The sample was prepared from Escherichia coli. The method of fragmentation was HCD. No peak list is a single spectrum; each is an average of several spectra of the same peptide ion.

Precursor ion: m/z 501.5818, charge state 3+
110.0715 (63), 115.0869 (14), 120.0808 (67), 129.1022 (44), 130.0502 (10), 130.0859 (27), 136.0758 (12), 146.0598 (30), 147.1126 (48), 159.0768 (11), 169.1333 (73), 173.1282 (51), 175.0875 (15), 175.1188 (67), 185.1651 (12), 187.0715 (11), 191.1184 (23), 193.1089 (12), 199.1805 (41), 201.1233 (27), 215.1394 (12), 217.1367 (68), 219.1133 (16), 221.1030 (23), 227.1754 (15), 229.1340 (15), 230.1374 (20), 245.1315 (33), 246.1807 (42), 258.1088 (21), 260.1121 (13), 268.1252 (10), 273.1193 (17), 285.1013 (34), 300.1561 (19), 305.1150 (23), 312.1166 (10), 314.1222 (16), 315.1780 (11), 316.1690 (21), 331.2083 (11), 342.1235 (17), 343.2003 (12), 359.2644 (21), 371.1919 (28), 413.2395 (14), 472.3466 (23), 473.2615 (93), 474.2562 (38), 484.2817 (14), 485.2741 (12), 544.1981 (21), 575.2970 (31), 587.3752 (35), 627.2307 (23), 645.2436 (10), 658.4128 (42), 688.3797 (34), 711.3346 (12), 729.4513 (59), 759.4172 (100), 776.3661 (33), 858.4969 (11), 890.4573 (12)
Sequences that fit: {"HM(ox)GW(ox)TEAADLIVK": 0.95, "H(ox)MGW(ox)TEAADLIVK": 0.05}
Localization is not certain.
Modifications: oxidation on M2 and oxidation on W4
Calculated mass: 1501.7235 Da
Matched intensity: 35%
Annotated peaks, taking the likeliest candidate:
110.0715 63 immonium H
115.0869 14 unassigned
120.0808 67 unassigned
129.1022 44 y1-H2O
130.0502 10 unassigned
130.0859 27 y1-NH3
136.0758 12 unassigned
146.0598 30 unassigned
147.1126 48 y1
159.0768 11 unassigned
169.1333 73 unassigned
173.1282 51 unassigned
175.0875 15 unassigned
175.1188 67 unassigned
185.1651 12 unassigned
187.0715 11 unassigned
191.1184 23 unassigned
193.1089 12 unassigned
199.1805 41 unassigned
201.1233 27 unassigned
215.1394 12 unassigned
217.1367 68 unassigned
219.1133 16 unassigned
221.1030 23 b2-CH4SO
227.1754 15 unassigned
229.1340 15 unassigned
230.1374 20 unassigned
245.1315 33 unassigned
246.1807 42 y2
258.1088 21 internal AAD
260.1121 13 unassigned
268.1252 10 unassigned
273.1193 17 unassigned
285.1013 34 b2
300.1561 19 internal ADL
305.1150 23 unassigned
312.1166 10 unassigned
314.1222 16 unassigned
315.1780 11 unassigned
316.1690 21 unassigned
331.2083 11 unassigned
342.1235 17 b3
343.2003 12 unassigned
359.2644 21 y3
371.1919 28 internal AADL
413.2395 14 internal ADLI
472.3466 23 y4
473.2615 93 unassigned
474.2562 38 unassigned
484.2817 14 unassigned
485.2741 12 unassigned
544.1981 21 b4
575.2970 31 unassigned
587.3752 35 y5
627.2307 23 b5-H2O
645.2436 10 b5
658.4128 42 y6
688.3797 34 unassigned
711.3346 12 unassigned
729.4513 59 y7
759.4172 100 unassigned
776.3661 33 unassigned
858.4969 11 y8
890.4573 12 unassigned